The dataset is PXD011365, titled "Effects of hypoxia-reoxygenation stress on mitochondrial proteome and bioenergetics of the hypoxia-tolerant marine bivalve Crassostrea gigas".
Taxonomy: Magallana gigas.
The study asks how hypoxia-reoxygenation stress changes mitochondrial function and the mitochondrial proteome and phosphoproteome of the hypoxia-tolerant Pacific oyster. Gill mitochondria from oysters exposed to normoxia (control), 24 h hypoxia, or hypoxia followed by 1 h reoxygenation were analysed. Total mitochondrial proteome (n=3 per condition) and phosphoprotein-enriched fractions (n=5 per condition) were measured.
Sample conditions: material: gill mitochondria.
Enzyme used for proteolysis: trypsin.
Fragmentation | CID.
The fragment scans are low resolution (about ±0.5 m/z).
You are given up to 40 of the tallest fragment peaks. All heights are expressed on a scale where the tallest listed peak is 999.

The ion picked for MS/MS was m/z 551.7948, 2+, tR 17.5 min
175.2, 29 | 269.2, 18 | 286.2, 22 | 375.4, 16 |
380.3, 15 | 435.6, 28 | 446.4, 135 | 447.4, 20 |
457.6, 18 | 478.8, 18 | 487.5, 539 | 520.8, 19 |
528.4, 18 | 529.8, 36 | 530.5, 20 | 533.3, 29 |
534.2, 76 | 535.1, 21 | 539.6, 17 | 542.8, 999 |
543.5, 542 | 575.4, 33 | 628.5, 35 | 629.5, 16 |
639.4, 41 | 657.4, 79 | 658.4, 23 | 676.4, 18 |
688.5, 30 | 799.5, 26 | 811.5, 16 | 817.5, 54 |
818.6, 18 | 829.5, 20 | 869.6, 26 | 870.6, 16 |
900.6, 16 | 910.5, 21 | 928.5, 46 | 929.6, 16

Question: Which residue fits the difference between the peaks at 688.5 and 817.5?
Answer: The peaks are 129.0 apart, matching glutamate (E) with residue mass 129.0.

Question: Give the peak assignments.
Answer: 175.2 [y(1)], 446.4 [y(4)], 575.4 [y(5)], 688.5 [y(6)], 817.5 [y(7)], 487.5 [y(8) 2+], 286.2 [b(2)], 657.4 [b(5)], 829.5 [b(7)], 928.5 [b(8)], 799.5 [y(7)-H2O], 269.2 [b(2)-NH3], 639.4 [b(5)-H2O], 811.5 [b(7)-H2O], 910.5 [b(8)-H2O], 542.8 [precursor-H2O 2+], 447.4 [y(4) isotope], 658.4 [b(5) isotope], 818.6 [y(7) isotope], 929.6 [b(8) isotope]

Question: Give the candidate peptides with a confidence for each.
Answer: ERELEATVR
Confidence: 99%

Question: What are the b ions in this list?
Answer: b2, b5, b7 and b8.